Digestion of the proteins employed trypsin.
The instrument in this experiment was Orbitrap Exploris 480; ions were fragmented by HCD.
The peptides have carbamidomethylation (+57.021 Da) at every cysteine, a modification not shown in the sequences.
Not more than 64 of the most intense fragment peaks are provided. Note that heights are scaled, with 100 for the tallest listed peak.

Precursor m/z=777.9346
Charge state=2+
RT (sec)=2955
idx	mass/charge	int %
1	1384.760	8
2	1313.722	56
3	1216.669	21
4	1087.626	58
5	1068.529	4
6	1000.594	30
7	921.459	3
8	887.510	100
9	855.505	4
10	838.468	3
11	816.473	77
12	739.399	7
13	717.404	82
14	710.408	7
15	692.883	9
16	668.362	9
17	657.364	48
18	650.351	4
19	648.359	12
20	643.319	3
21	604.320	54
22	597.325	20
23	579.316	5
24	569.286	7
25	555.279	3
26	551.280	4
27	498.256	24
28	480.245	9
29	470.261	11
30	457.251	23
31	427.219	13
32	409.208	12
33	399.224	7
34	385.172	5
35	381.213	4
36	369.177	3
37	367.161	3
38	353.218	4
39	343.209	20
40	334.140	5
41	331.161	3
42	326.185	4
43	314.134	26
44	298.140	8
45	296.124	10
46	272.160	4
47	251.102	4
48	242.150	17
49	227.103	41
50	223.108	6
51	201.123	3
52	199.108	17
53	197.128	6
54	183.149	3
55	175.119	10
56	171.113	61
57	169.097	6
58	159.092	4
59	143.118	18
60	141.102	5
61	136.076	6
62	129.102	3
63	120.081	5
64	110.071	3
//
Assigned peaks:
120.081 → immonium F
141.102 → int. AP-CO
143.118 → a2
169.097 → int. AP
171.113 → b2
175.119 → y1
199.108 → int. PE-CO
201.123 → int. SL
227.103 → int. PE
242.150 → b3
272.160 → int. SLA
296.124 → int. PES-H2O
298.140 → int. APE
314.134 → int. PES
326.185 → y3-NH3
343.209 → y3
369.177 → int. AAPE
385.172 → int. APES
427.219 → int. PESL
457.251 → y4
498.256 → int. PESLA
555.279 → b6
597.325 → int. PESLAV
604.320 → y5
648.359 → y12-H2O(2+)
650.351 → b7-H2O
657.364 → y12(2+)
668.362 → b7
692.883 → y13(2+)
717.404 → y6
739.399 → b8
816.473 → y7
838.468 → b9
887.510 → y8
1000.594 → y9
1087.626 → y10
1216.669 → y11
1313.722 → y12
1384.760 → y13
Plausible peptides: {"VAAPESLAVLFNPAR": "99%"}
PTMs: none
Formula: C71H115N19O20
Monoisotopic mass: 1553.8566 Da
Explained intensity: 88%
Bonds covered: 12 of 14
Order not fixed by the main ion series: V1-A2, P13-A14